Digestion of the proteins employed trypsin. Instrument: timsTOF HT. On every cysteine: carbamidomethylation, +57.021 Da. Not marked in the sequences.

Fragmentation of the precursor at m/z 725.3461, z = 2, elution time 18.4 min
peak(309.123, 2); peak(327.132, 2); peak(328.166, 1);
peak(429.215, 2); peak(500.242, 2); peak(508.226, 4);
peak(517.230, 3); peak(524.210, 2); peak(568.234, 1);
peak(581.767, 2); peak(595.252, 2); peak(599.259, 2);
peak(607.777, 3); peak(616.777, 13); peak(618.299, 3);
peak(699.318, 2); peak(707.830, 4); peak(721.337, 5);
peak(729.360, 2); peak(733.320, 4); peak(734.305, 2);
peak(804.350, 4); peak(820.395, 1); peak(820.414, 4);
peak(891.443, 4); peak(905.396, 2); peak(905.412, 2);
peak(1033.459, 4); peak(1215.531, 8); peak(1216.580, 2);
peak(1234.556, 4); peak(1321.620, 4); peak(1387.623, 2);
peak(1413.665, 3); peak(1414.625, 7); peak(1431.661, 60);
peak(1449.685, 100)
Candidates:
* QSQNTAVDESDKK | 90%
PTMs: none | Calculated mass: 1448.6743 Da | Precursor mass error: +2.3 ppm | Intensity explained: 45% | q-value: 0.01 | Order not fixed by the main ion series: S2-T5, D8-K13
Peak labels:
327.132 b3-NH3
721.337 y6
729.360 b7
820.414 y7
891.443 y8
1216.580 y11-H2O
1321.620 y12
1449.685 parent